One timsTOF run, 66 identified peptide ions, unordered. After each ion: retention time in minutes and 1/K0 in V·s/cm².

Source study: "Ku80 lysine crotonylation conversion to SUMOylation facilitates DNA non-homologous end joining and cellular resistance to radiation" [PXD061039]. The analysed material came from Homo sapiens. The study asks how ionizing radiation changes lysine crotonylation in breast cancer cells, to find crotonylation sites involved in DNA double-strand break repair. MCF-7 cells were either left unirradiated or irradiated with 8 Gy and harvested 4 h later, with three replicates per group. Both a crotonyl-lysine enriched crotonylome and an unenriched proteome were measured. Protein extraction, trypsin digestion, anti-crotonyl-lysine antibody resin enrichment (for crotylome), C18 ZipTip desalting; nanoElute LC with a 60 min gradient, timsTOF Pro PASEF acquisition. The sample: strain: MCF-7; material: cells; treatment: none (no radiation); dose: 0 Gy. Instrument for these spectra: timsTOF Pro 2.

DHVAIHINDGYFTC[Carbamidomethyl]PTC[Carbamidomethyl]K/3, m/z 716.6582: 34.3 min, 1/K0 0.898
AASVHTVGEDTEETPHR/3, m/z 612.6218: 6.1 min, 1/K0 0.888
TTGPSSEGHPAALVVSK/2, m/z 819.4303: 11.4 min, 1/K0 1.069
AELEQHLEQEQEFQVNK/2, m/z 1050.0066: 27.8 min, 1/K0 1.210
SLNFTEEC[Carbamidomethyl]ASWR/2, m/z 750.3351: 38.7 min, 1/K0 1.009
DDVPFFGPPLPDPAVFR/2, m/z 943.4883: 82.8 min, 1/K0 1.130
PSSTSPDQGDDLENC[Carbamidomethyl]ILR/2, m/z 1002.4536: 38.5 min, 1/K0 1.139
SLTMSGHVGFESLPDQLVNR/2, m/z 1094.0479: 54.8 min, 1/K0 1.294
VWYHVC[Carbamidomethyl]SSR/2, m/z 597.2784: 10.1 min, 1/K0 0.923
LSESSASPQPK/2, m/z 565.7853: 1.4 min, 1/K0 0.869
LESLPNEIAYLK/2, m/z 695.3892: 52.3 min, 1/K0 1.010
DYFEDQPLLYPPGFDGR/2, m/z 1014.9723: 73.0 min, 1/K0 1.156
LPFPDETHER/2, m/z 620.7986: 16.8 min, 1/K0 0.933
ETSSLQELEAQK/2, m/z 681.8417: 19.8 min, 1/K0 0.970
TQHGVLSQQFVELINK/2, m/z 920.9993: 47.9 min, 1/K0 1.160
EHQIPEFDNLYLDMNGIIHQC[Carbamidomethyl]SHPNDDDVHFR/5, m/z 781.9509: 65.5 min, 1/K0 0.969
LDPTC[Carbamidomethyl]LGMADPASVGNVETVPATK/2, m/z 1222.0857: 56.9 min, 1/K0 1.285
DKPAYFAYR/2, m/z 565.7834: 15.6 min, 1/K0 0.898
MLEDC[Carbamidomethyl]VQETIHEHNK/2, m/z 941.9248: 20.1 min, 1/K0 1.162
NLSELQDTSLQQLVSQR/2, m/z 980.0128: 58.3 min, 1/K0 1.172
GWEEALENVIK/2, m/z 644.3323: 66.8 min, 1/K0 0.986
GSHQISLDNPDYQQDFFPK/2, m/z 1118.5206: 46.3 min, 1/K0 1.234
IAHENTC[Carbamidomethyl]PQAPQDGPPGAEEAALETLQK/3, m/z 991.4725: 40.0 min, 1/K0 1.019
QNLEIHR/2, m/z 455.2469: 4.4 min, 1/K0 0.789
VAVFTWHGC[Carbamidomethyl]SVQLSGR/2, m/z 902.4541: 43.7 min, 1/K0 1.128
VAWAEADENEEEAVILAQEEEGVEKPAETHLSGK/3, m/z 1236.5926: 57.2 min, 1/K0 1.190
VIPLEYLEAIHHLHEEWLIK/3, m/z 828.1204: 73.9 min, 1/K0 1.053
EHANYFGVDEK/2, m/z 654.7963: 12.6 min, 1/K0 0.934
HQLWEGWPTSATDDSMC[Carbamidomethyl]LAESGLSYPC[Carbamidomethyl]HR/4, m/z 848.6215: 64.9 min, 1/K0 1.028
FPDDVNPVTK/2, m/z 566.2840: 23.4 min, 1/K0 0.869
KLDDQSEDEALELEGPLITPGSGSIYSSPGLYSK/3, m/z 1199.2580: 70.3 min, 1/K0 1.095
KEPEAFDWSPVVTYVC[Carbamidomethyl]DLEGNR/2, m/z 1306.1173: 78.9 min, 1/K0 1.264
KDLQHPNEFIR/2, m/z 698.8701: 10.3 min, 1/K0 0.974
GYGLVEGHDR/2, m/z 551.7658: 7.4 min, 1/K0 0.911
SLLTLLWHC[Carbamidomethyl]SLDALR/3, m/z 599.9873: 82.4 min, 1/K0 0.863
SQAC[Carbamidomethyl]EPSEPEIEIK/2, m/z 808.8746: 26.4 min, 1/K0 1.050
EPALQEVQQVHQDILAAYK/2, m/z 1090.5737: 54.9 min, 1/K0 1.292
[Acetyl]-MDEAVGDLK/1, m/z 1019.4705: 41.0 min, 1/K0 1.258
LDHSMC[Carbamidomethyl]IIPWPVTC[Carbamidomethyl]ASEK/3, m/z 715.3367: 60.8 min, 1/K0 0.869
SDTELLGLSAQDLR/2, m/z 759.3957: 51.7 min, 1/K0 1.037
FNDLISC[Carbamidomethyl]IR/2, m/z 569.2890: 40.7 min, 1/K0 0.910
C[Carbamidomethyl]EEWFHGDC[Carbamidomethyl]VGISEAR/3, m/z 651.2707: 35.3 min, 1/K0 0.904
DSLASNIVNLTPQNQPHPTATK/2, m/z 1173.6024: 40.8 min, 1/K0 1.269
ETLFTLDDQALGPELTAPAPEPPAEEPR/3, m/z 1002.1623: 76.0 min, 1/K0 1.045
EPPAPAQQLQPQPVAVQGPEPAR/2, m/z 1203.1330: 36.2 min, 1/K0 1.272
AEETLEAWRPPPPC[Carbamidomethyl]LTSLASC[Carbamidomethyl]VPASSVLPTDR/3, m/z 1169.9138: 75.5 min, 1/K0 1.113
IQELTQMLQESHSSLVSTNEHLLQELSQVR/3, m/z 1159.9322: 78.7 min, 1/K0 1.164
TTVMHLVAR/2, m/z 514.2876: 12.8 min, 1/K0 0.877
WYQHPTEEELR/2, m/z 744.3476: 14.6 min, 1/K0 1.013
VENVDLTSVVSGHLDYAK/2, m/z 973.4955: 51.5 min, 1/K0 1.220
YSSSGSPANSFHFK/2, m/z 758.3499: 17.1 min, 1/K0 1.007
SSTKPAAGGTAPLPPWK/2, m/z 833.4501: 23.2 min, 1/K0 1.118
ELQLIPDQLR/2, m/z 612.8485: 51.8 min, 1/K0 0.928
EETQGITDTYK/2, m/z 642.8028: 10.9 min, 1/K0 0.943
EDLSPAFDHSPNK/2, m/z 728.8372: 14.8 min, 1/K0 0.990
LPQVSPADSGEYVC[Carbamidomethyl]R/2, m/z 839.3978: 30.2 min, 1/K0 1.062
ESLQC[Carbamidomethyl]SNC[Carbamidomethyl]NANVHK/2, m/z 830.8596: 5.4 min, 1/K0 1.055
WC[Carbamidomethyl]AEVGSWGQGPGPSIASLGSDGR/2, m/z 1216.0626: 61.6 min, 1/K0 1.266
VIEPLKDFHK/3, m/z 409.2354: 17.5 min, 1/K0 0.766
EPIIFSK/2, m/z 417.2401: 46.4 min, 1/K0 0.851
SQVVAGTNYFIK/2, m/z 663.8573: 33.8 min, 1/K0 0.980
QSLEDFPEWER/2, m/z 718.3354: 44.8 min, 1/K0 0.980
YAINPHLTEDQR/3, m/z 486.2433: 16.7 min, 1/K0 0.826
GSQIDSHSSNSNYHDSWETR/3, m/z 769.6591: 8.0 min, 1/K0 0.969
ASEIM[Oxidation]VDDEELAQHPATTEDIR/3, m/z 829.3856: 34.2 min, 1/K0 1.036
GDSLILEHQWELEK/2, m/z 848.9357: 43.9 min, 1/K0 1.140